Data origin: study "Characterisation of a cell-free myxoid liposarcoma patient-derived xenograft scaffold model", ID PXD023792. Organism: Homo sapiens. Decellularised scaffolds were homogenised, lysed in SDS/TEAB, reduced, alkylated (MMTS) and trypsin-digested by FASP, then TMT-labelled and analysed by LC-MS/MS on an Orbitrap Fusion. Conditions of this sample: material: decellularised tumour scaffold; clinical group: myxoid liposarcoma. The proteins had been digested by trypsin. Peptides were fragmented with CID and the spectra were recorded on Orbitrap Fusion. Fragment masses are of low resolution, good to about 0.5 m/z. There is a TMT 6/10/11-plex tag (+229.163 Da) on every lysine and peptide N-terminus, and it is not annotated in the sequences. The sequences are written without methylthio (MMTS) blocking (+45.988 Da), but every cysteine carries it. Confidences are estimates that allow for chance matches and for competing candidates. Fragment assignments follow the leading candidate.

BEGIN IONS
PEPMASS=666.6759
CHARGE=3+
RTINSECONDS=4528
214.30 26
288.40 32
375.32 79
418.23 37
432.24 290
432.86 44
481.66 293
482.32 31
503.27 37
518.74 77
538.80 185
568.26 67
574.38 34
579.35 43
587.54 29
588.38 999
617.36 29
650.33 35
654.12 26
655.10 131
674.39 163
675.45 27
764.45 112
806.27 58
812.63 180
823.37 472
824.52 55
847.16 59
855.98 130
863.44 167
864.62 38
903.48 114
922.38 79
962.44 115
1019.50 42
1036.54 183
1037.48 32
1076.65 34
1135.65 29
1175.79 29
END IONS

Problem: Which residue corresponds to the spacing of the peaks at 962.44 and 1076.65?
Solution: Gap 114.21: asparagine (N), residue mass 114.04.

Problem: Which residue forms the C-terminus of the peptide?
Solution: That is arginine (R).

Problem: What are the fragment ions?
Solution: 375.32 = y3; 432.24 = b2; 503.27 = y4; 518.74 = y9^2; 538.80 = b8^2; 568.26 = y10^2; 579.35 = b3; 588.38 = b9^2; 617.36 = y5; 650.33 = b4; 674.39 = y6; 675.45 = y6 13C; 764.45 = b5; 806.27 = y7-17; 812.63 = b13^2; 823.37 = y7; 824.52 = y7 13C; 855.98 = b14^2; 863.44 = b6; 864.62 = b6 13C; 903.48 = b15-18^2; 922.38 = y8; 962.44 = b7; 1019.50 = y9-17; 1036.54 = y9; 1037.48 = y9 13C; 1076.65 = b8; 1135.65 = y10; 1175.79 = b9

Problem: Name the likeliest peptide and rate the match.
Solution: TTFANVVNVCGNQSIR
Match confidence: 0.99
Alternatives: none found

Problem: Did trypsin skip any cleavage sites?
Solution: Count: 0.

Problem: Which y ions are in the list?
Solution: y3, y4, y5, y6, y7, y8, y9 and y10.